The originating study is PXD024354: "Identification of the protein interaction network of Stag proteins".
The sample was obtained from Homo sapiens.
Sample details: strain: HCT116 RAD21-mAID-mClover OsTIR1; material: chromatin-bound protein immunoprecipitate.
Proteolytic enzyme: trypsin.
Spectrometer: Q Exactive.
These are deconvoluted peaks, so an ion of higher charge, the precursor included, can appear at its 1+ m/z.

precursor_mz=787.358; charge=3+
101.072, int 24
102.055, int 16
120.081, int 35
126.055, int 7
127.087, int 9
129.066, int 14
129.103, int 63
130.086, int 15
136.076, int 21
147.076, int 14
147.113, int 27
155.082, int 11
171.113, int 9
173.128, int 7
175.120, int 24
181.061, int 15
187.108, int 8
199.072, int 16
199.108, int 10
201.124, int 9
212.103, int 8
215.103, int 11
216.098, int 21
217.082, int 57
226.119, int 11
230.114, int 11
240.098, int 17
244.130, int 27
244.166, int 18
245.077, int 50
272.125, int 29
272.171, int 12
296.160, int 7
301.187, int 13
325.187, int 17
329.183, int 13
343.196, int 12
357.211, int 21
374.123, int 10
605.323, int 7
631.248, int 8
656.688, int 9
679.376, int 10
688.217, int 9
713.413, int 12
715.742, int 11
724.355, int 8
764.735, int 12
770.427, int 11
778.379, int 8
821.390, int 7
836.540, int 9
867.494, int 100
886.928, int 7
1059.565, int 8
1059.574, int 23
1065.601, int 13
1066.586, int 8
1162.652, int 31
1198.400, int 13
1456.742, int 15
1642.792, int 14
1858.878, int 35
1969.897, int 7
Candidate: DEEQSEADAGSGPPTPGPTTLGPK, carrying a sodium ion in place of a proton (+21.982 Da) at an undetermined site
Est. probability: 0.90
Source protein: Helicase SRCAP (SRCAP, Q6ZRS2); Position in protein: 558-581; Organism: Homo sapiens; Neutral mass: 2359.052 Da
Fragment annotation:
147.113 y1 +K
244.166 y2 +P
301.187 y3 +G
713.413 y7
357.211 y7^2
770.427 y8 +G
867.494 y9 +P
1065.601 y11 +PT
1162.652 y12 +P
1642.792 y18
1858.878 y20 +SE
245.077 b2 +DE
374.123 b3 +E
1198.400 b12
129.103 y1-H2O
130.086 y1-NH3
1969.897 y21-NH3
217.082 a2
127.087 int. GP-CO
129.066 int. AG
155.082 int. GP
171.113 int. LG
199.108 int. PT
216.098 int. QS
296.160 int. PPT
101.072 imm(Q)
102.055 imm(E)